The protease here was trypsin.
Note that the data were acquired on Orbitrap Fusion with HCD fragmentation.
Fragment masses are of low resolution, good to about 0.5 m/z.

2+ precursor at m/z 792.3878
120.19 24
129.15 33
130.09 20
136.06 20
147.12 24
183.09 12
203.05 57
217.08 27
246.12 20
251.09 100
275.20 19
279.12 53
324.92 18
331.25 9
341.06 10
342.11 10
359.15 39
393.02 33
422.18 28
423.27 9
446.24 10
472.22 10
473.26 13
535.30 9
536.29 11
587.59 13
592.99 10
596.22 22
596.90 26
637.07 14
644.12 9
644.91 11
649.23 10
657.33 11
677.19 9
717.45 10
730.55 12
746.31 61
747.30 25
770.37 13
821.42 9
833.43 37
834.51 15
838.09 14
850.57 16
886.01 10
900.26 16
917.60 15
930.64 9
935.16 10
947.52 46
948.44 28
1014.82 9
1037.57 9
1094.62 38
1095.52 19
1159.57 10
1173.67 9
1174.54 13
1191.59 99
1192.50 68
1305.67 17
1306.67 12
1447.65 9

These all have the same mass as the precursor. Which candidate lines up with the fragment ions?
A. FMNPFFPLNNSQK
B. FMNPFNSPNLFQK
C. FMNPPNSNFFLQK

Selected: B, FMNPFNSPNLFQK.

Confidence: 0.99
What each peak is:
ion	m/z
y1	147.12
y2	275.20
y3	422.18
y4	535.30
y5	649.23
y6	746.31
y7	833.43
y8	947.52
y9	1094.62
y10	1191.59
y10 2+	596.22
y11	1305.67
b2	279.12
b3	393.02
y1-H2O	129.15
y10-NH3	1174.54
b4-H2O	472.22
b4-NH3	473.26
b7-NH3	821.42
a2	251.09
y3 iso1	423.27
y6 iso1	747.30
y7 iso1	834.51
y8 iso1	948.44
y9 iso1	1095.52
y10 iso1	1192.50
y11 iso1	1306.67